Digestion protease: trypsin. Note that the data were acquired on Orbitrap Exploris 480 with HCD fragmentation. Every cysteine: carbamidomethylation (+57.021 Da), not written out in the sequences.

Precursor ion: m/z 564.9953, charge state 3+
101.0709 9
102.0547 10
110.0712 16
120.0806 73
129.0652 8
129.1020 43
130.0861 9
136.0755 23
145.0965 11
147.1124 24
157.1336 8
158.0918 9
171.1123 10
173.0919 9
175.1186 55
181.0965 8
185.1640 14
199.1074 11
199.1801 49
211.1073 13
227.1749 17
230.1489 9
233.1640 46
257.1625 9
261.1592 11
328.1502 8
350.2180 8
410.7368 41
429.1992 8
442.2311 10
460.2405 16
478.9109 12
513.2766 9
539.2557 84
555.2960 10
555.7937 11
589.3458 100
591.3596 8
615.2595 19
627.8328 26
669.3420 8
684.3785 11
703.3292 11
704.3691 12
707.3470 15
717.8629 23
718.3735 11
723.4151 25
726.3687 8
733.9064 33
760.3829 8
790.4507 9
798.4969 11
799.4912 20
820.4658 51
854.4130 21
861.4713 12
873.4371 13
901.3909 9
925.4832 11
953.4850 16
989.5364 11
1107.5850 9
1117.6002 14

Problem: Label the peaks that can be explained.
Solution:
m/z 101.0709: imm. Q
m/z 110.0712: imm. H
m/z 158.0918: y1-NH3
m/z 175.1186: y1
m/z 199.1801: a2
m/z 227.1749: b2
m/z 350.2180: internal-VIH
m/z 627.8328: y11^2+
m/z 684.3785: y12^2+
m/z 733.9064: y13^2+
m/z 790.4507: y14^2+
m/z 861.4713: y8
m/z 989.5364: y9
m/z 1117.6002: y10

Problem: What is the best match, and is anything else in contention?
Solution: LIVIHQQGSTSLIQR (confidence 99%)
Probable second peptide in the scan: FLPTETGEPPLGHATK (3+), giving y1 147.1124, b2 261.1592, y5 513.2766, y7 723.4151, y8 820.4658, y11 1107.5850